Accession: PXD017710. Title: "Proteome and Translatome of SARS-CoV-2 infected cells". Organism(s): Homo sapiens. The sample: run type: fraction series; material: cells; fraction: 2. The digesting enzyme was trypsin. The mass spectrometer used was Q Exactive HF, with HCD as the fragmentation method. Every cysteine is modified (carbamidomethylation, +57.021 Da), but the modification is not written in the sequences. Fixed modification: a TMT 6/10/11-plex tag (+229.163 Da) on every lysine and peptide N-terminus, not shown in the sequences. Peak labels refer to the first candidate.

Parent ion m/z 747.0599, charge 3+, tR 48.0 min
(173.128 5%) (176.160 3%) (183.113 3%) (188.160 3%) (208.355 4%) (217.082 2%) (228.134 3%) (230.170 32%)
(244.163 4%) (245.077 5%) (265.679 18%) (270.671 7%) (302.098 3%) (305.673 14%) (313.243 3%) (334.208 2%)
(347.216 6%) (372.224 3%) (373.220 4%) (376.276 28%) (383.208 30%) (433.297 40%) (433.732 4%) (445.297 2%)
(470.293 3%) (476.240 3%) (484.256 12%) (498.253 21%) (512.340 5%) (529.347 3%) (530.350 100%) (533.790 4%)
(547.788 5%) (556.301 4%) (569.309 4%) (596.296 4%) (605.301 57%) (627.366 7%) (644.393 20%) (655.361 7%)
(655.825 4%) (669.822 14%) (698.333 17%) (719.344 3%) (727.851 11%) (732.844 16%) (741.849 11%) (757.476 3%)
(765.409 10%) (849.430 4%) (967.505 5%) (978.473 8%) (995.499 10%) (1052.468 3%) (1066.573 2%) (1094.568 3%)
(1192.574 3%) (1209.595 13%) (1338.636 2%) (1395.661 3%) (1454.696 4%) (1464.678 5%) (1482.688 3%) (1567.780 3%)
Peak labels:
internal DT: 217.082
internal LN: 228.134
cleaved tag: 230.170
b2++: 244.163
internal DE: 245.077
y3++: 265.679
internal DEG: 302.098
y1: 376.276
b4++: 383.208
y2: 433.297
b5++: 433.732
b2-NH3: 470.293
b6++: 498.253
y3-H2O: 512.340
y3: 530.350
b7++: 547.788
b8-H2O++: 596.296
b8++: 605.301
y4-NH3: 627.366
y4: 644.393
b9++: 669.822
b10++: 698.333
b11-H2O++: 732.844
b11++: 741.849
y5: 757.476
b4: 765.409
b5-NH3: 849.430
a6: 967.505
b6-NH3: 978.473
b6: 995.499
a7: 1066.573
b7: 1094.568
b8-NH3: 1192.574
b8: 1209.595
b9: 1338.636
b10: 1395.661
a11: 1454.696
b11-H2O: 1464.678
b11: 1482.688
Top candidate: TRYDTEVDEGSLNPGK, 0.99
PTMs: only the fixed ones | Molecular formula: C90[13C]8H157N23[15N]2O34 | Calculated mass: 2238.1534 Da | Explained intensity: 82% | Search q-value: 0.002 | Protein match: Hexokinase HKDC1 (HKDC1, Q2TB90) | Position in protein: 722-737 | Protein's organism: Homo sapiens | Measured neutral mass: 2238.158 Da